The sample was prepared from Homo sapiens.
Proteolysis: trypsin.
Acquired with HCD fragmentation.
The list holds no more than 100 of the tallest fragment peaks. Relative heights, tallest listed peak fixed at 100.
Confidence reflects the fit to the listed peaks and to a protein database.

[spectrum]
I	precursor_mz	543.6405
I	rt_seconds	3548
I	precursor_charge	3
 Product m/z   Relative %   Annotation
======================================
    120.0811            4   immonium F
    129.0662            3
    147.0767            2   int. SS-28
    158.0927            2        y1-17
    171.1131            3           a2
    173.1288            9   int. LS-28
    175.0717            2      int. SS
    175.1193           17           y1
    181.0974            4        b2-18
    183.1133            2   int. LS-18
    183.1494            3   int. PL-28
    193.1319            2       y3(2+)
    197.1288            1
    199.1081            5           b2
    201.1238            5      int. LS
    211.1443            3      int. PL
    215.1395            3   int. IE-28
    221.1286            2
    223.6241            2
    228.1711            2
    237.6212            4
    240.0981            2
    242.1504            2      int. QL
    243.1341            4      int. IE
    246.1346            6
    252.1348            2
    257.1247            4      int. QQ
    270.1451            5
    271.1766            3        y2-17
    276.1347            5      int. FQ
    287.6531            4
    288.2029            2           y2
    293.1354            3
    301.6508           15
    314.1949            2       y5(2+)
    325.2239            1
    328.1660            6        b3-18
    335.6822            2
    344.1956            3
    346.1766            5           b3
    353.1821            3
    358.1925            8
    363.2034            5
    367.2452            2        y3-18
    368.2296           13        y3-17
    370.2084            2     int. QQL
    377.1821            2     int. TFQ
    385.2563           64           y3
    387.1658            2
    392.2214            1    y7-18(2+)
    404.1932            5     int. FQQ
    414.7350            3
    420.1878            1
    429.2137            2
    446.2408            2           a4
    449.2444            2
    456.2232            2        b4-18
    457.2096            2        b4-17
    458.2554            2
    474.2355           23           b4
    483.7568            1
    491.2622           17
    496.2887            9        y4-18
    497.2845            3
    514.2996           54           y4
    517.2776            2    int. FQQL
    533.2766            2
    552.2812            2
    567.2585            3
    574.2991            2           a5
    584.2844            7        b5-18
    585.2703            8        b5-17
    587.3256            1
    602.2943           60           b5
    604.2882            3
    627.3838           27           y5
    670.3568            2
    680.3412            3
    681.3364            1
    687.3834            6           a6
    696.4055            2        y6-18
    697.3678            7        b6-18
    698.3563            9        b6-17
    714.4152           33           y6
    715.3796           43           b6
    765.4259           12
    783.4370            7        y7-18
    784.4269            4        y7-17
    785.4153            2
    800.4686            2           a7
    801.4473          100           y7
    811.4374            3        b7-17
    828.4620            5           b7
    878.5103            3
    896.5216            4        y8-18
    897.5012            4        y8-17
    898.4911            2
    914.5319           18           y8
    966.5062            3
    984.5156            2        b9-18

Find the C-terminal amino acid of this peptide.
Arginine (R).

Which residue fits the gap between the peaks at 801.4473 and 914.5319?
The match is leucine or isoleucine (L/I): gap 113.0846, residue mass 113.0841.

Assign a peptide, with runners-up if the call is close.
PTFQQLLSSIEPLR
ID confidence: almost certain, 99%

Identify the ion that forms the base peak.
The signal at m/z 801.4473 corresponds to y7, namely the last 7 residues (SSIEPLR), charge 1+.

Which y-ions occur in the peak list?
y1, y2, y3, y4, y5, y6, y7 and y8.

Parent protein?
Cytoplasmic tyrosine-protein kinase BMX (BMX, P51813), residues 657 to 670.